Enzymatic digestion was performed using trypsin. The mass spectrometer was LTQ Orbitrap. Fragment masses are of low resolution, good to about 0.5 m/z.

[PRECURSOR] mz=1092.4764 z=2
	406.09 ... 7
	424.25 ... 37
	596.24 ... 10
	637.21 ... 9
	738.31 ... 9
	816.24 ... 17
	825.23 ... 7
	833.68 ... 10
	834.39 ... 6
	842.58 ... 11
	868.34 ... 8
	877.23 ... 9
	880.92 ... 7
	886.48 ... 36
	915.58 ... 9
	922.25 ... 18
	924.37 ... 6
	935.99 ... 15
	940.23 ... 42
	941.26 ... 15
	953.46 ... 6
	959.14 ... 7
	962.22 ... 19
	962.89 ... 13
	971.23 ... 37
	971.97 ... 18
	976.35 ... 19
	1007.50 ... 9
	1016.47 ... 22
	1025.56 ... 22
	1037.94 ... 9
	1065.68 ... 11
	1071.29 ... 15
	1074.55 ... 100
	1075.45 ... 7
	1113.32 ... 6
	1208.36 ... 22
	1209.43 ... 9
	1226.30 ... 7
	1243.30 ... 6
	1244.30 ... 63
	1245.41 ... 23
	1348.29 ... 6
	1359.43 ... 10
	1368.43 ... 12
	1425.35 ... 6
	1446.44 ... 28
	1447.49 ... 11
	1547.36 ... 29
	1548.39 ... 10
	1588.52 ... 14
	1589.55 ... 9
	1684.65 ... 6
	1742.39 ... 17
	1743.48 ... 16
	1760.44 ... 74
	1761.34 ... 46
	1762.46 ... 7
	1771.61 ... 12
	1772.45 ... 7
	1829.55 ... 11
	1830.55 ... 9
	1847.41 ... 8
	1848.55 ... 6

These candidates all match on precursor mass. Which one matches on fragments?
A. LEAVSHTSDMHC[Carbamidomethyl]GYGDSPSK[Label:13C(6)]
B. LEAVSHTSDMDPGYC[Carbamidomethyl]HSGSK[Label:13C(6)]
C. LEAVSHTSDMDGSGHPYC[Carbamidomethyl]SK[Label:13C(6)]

A, namely LEAVSHTSDMHC[Carbamidomethyl]GYGDSPSK[Label:13C(6)]. Matched b and y ions stand at 29 for A, 17 for B and 19 for C.

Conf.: confident, 99%
Fragment assignments: y4 = 424.25, y6 = 596.24, y8 = 816.24, y9 = 976.35, y10 = 1113.32, y11 = 1244.30, y12 = 1359.43, y13 = 1446.44, y14 = 1547.36, y15 = 1684.65, y16 = 1771.61, y16^2 = 886.48, y17^2 = 935.99, y18^2 = 971.23, b6 = 637.21, b7 = 738.31, b8 = 825.23, b9 = 940.23, b10 = 1071.29, b11 = 1208.36, b12 = 1368.43, b13 = 1425.35, b14 = 1588.52, b16 = 1760.44, b16^2 = 880.92, b17^2 = 924.37, b19^2 = 1016.47, y4-H2O = 406.09, y9-NH3 = 959.14, y11-H2O = 1226.30, y15-H2O^2 = 833.68, y16-H2O^2 = 877.23, y18-H2O^2 = 962.22, b9-H2O = 922.25, b17-H2O = 1829.55, b9 13C = 941.26, b11 13C = 1209.43, y11 13C = 1245.41, y13 13C = 1447.49, y14 13C = 1548.39, b14 13C = 1589.55, b16 13C = 1761.34, y16 13C = 1772.45, b17-H2O 13C = 1830.55